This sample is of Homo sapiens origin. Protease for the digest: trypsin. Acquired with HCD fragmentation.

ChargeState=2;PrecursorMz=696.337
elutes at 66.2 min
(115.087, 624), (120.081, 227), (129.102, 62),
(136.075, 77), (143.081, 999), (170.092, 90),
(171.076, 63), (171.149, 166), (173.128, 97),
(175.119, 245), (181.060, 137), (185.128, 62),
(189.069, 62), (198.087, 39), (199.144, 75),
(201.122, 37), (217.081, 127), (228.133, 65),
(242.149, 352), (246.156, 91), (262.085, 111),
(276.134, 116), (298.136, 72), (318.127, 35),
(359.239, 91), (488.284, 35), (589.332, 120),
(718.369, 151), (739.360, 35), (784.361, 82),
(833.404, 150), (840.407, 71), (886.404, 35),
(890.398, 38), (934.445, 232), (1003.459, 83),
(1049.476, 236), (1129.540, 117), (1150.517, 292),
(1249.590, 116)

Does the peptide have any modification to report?
Yes, record carbamylation on the N-terminus.

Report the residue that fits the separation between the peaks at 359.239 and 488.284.
The step is 129.045; glutamate (E) has residue mass 129.043 and matches it.

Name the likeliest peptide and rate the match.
{"(carb)-VVTDTDETELAR": "99%"}

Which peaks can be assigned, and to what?
115.087: a1, 143.081: b1, 173.128: internal VT-CO, 175.119: y1, 185.128: internal LA, 201.122: internal VT, 217.081: internal TD, 242.149: b2, 246.156: y2, 318.127: internal TDT, 359.239: y3, 488.284: y4, 589.332: y5, 718.369: y6, 833.404: y7, 934.445: y8, 1049.476: y9, 1150.517: y10, 1249.590: y11

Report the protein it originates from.
Eukaryotic translation initiation factor 2 subunit 1 (EIF2S1, P05198), residues 277 to 288.

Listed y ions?
y1, y2, y3, y4, y5, y6, y7, y8, y9, y10 and y11.

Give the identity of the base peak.
The signal at m/z 143.081 is annotated b1: the first residue (V), charge 1+.